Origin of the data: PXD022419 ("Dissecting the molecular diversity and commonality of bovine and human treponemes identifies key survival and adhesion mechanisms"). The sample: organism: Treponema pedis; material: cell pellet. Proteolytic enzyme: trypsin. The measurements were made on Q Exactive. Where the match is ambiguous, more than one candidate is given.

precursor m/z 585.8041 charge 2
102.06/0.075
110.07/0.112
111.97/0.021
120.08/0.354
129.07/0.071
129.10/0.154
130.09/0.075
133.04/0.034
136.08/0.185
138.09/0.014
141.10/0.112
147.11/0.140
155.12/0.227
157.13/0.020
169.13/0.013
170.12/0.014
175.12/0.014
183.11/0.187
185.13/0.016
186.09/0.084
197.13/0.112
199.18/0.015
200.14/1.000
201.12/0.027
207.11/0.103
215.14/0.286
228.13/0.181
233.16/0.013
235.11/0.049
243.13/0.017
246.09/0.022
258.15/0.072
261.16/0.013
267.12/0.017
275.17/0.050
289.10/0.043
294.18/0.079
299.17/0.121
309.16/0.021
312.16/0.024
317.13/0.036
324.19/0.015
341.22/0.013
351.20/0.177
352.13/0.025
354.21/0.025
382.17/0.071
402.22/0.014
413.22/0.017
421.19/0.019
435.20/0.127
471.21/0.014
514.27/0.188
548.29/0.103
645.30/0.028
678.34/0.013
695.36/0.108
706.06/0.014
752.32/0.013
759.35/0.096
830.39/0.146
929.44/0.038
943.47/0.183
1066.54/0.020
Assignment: NILANMYGFK
Estimated probability: 99%
Elemental formula: C54H83N13O14S
Monoisotopic mass: 1169.5903 Da
Matched intensity: 59%
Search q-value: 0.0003
Neutral mass: 1169.594 Da
Residues the ladder does not order: N1-I2
Fragment assignments: [(120.08, "imm. F"), (129.10, "y_1-H2O"), (130.09, "y_1-NH3"), (136.08, "imm. Y"), (147.11, "y_1"), (157.13, "LA-CO internal"), (185.13, "LA internal"), (186.09, "AN internal"), (200.14, "a_2"), (228.13, "b_2"), (246.09, "NM internal"), (294.18, "y_2"), (299.17, "LAN internal"), (317.13, "ANM internal"), (324.19, "b_3-NH3"), (341.22, "b_3"), (351.20, "y_3"), (352.13, "MYG internal"), (514.27, "y_4"), (645.30, "y_5"), (759.35, "y_6"), (830.39, "y_7"), (943.47, "y_8")]